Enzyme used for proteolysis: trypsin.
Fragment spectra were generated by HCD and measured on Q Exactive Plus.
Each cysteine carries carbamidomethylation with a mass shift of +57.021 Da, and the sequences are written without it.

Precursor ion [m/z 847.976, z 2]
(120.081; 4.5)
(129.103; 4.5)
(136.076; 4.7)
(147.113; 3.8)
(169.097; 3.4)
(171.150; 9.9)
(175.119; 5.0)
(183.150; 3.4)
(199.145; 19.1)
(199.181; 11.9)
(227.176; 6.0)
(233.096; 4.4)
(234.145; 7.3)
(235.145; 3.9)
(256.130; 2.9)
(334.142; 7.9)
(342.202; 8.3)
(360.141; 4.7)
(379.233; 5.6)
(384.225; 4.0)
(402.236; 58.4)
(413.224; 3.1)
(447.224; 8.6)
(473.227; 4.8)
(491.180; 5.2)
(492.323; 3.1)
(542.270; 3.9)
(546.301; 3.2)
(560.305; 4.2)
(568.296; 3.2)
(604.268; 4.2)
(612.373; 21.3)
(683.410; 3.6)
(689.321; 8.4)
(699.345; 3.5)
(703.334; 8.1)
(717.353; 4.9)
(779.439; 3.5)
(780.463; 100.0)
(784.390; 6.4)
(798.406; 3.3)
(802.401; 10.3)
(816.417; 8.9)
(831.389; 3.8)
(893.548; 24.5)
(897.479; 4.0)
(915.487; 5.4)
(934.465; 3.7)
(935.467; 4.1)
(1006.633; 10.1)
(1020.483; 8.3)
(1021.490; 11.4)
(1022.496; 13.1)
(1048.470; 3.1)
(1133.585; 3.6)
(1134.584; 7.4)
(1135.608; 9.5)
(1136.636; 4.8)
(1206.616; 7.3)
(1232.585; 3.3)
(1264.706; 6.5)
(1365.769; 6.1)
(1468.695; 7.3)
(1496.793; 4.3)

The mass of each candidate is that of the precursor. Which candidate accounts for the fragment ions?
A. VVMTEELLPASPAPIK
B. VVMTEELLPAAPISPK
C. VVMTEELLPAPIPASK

VVMTEELLPAPIPASK, option C.

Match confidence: confident, 99%
Labelled peaks:
129.103 y1-H2O
147.113 y1
169.097 int PA
171.150 a2
199.145 b2
199.181 int LL-CO
227.176 int LL
233.096 int MT
234.145 y2
256.130 int PAS
360.141 int TEE
379.233 int LPAP
384.225 y4-H2O
402.236 y4
413.224 b4-H2O
473.227 int TEEL
491.180 int MTEE
542.270 b5-H2O
612.373 y6
683.410 y7
689.321 b6
780.463 y8
784.390 b7-H2O
802.401 b7
893.548 y9
897.479 b8-H2O
915.487 b8
1006.633 y10
1264.706 y12
1365.769 y13
1496.793 y14